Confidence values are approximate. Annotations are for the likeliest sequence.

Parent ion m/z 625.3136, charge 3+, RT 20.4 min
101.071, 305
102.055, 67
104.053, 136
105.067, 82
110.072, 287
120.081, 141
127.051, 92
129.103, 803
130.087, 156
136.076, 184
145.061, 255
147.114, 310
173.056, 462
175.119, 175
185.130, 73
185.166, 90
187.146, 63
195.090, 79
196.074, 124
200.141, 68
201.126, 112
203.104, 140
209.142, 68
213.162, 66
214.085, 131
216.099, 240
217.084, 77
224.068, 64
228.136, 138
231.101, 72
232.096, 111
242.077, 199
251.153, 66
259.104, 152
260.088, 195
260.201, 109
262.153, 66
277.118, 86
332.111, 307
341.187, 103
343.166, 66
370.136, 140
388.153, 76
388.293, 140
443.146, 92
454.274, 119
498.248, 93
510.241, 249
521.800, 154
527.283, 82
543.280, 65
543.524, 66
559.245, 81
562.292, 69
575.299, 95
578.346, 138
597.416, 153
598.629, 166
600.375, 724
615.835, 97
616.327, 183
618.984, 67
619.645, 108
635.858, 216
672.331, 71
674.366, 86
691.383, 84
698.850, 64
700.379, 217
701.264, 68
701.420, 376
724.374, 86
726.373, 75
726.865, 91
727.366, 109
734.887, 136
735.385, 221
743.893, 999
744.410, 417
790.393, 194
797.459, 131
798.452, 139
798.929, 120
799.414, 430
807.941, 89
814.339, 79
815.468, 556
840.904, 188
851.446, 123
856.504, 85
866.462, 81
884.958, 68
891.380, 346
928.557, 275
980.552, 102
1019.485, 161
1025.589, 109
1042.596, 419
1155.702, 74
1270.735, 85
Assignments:
- immonium Q, 101.071
- immonium E, 102.055
- y1-H2O, 129.103
- y1-NH3, 130.087
- a2, 145.061
- y1, 147.114
- b2, 173.056
- int. IN-CO, 200.141
- int. SQ, 216.099
- int. SE, 217.084
- int. IN, 228.136
- a3, 232.096
- b3-H2O, 242.077
- b3, 260.088
- y2, 260.201
- int. SED, 332.111
- int. PDK, 341.187
- int. DIN, 343.166
- b4-H2O, 370.136
- b4, 388.153
- y3, 388.293
- y9++, 521.800
- y10++, 578.346
- y5, 600.375
- prec-NH3+++, 619.645
- y11++, 635.858
- y12-H2O++, 691.383
- y12++, 700.379
- y6, 701.420
- y13-H2O++, 734.887
- y13-NH3++, 735.385
- y13++, 743.893
- y7-H2O, 797.459
- y7-NH3, 798.452
- y14-H2O++, 798.929
- y14-NH3++, 799.414
- y14++, 807.941
- b8-H2O, 814.339
- y7, 815.468
- y15++, 851.446
- y8, 928.557
- y9-NH3, 1025.589
- y9, 1042.596
- y10, 1155.702
Best match: DGSQSEDINLNTPDKLK - 99%
Mods: none
Monoisotopic mass: 1872.9065 Da
Error: +6.6 ppm
Bonds covered: 14 of 16
Order not shown by the fragments: D1-G2, P13-D14

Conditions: The study covers Nitratidesulfovibrio vulgaris str. Hildenborough and Methanococcus maripaludis S2. Sample details: material: whole cells; medium: CCMA medium, anaerobic, 37 °C; time: stationary phase. Proteins were digested with trypsin. For these measurements the instrument was Orbitrap Exploris 480 and fragmentation was done by HCD.